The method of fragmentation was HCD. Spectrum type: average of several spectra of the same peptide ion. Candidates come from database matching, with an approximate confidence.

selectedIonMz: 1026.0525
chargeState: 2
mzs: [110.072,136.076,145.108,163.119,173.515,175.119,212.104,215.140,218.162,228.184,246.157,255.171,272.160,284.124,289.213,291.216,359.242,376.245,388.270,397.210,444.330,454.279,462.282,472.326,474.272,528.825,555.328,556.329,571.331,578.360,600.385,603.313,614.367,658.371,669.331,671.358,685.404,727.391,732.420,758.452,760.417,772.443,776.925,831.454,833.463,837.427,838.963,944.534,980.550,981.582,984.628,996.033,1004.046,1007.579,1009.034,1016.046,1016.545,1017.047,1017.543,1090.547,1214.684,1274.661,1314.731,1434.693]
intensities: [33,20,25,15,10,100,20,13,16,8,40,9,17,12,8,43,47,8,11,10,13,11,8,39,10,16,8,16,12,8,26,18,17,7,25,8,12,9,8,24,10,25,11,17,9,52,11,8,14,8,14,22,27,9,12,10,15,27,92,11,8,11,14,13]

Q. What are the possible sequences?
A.
1. (itraq4)-TILQC(cam)ALNRPAFFAER [very high]

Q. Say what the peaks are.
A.
* 145.108 = whole tag
* 175.119 = y1+
* 218.162 = a1+
* 246.157 = b1+
* 359.242 = b2+
* 444.330 = a3+
* 472.326 = b3+
* 600.385 = b4+
* 669.331 = y5+
* 732.420 = a5+
* 760.417 = b5+
* 831.454 = b6+
* 837.427 = y7+
* 838.963 = b13++
* 944.534 = b7+
* 1017.047 = precursor-H2O++
* 1017.543 = precursor-NH3++
* 1090.547 = y9-NH3+
* 1214.684 = b9+
* 1274.661 = y11-NH3+
* 1434.693 = y12-NH3+

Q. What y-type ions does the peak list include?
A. y1, y5 and y7.